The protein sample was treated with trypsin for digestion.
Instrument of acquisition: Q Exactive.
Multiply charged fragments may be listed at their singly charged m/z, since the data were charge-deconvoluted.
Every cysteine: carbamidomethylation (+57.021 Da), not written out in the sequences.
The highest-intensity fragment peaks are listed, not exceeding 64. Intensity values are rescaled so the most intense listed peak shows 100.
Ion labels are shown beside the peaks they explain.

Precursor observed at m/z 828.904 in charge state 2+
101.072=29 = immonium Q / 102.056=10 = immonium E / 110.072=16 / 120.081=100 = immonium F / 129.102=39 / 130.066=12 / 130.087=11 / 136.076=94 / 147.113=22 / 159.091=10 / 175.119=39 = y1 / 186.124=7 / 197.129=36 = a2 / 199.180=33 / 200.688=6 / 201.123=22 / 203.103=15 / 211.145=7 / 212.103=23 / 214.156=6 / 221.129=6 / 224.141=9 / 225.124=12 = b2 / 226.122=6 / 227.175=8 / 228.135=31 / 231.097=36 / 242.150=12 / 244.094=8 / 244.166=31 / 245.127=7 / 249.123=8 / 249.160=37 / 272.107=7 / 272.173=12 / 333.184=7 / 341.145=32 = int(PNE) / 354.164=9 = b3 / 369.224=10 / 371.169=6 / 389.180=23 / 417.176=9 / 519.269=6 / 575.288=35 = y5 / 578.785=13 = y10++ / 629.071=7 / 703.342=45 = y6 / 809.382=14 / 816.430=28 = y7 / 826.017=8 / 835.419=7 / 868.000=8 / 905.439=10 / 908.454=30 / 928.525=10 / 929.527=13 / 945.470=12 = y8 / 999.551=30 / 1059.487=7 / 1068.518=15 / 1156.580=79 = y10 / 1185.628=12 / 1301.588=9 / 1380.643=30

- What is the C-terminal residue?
  R, arginine.

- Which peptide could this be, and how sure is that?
  1. [-17.0265]-QIEFPNEIQASNQR, 0.99